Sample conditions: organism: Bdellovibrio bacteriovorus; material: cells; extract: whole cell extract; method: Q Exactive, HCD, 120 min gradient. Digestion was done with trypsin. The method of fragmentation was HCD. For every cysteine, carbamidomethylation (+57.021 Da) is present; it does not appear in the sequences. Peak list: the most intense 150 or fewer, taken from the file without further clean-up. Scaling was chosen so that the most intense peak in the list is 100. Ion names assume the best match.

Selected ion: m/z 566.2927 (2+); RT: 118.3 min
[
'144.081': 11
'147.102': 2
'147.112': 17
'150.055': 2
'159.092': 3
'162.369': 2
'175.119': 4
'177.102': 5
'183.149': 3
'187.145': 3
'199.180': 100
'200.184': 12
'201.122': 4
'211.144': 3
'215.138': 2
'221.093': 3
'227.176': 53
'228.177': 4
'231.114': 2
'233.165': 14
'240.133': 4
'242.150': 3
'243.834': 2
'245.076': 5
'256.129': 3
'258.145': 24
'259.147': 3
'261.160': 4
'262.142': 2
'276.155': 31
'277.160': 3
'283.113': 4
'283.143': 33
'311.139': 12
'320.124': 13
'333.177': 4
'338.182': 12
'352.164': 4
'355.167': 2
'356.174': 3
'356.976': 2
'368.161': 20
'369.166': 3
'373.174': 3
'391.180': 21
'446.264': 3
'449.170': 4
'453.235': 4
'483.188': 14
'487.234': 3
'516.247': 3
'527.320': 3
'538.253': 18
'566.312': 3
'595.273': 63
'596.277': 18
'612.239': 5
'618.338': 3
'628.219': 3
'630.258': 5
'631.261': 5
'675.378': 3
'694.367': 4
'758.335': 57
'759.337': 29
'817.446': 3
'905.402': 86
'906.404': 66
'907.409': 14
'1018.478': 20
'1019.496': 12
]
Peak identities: 199.18 (a2+) | 905.40 (y7+) | 906.40 (y7+ isotope) | 595.27 (y5+) | 758.34 (y6+) | 227.18 (b2+) | 283.14 (internal FY-CO) | 276.16 (y2+) | 759.34 (y6+ isotope) | 258.15 (y2-H2O+) | 391.18 (y3+) | 368.16 (internal FYG) | 1018.48 (y8+) | 596.28 (y5+ isotope) | 538.25 (y4+) | 147.11 (y1+) | 907.41 (y7+ 2nd isotope) | 483.19 (internal YGFD) | 233.17 (internal LF-CO) | 320.12 (internal GFD) | 200.18 (a2+ isotope) | 311.14 (internal FY) | 245.08 (internal DE) | 228.18 (b2+ isotope) | 261.16 (internal LF) | 221.09 (internal YG) | 369.17 (internal FYG isotope) | 277.16 (y2+ isotope) | 373.17 (y3-H2O+) | 259.15 (y2-H2O+ isotope)
Interpretation: ILFYGFDEK (confidence 90%)
Intensity explained: 83%
Bond coverage: 8 of 8
Species: Bdellovibrio bacteriovorus
Observed mass: 1130.571 Da